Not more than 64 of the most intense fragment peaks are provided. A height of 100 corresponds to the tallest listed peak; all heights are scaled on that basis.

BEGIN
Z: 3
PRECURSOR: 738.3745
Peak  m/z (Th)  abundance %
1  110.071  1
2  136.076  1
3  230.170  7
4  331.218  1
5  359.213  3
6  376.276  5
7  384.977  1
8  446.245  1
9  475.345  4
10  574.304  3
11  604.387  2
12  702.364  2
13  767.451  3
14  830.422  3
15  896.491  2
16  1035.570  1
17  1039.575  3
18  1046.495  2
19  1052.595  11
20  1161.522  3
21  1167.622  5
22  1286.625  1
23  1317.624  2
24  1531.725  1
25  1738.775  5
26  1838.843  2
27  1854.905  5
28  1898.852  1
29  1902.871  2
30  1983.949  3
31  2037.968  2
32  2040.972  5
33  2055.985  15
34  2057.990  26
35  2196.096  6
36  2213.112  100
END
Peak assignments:
mz,ion
136.076,Y immonium
230.170,cleaved tag
331.218,a1
359.213,b1
376.276,y1
446.245,b2
475.345,y2
574.304,b3
604.387,y3
702.364,b4
767.451,y4
830.422,b5
896.491,y5
1035.570,y6-NH3
1046.495,b7
1052.595,y6
1161.522,b8
1167.622,y7
1317.624,b9
1738.775,b12
1854.905,y13
2213.112,prec
Best candidate: [+229.1629]-ESQQQSEDREYEVK[+229.1629] [secure]
PTMs: a TMT 6/10/11-plex tag on the N-terminus and a TMT 6/10/11-plex tag on K14 | Molecular formula: C87[13C]8H151N23[15N]2O35 | Matched intensity: 71% | Cleavages seen: 12 of 13 | Species: Homo sapiens

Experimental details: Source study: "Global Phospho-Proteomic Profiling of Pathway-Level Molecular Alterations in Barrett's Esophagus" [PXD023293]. Material from Homo sapiens was analysed. Sample details: material: esophageal biopsy; multiplexed: Barrett's esophagus, paired adjacent normal and non-Barrett's control biopsies. Enzyme used for proteolysis: trypsin. Instrument | Q Exactive HF-X. Peaks come from MaxQuant's processed lists, in which most multiply charged fragments are given as 1+.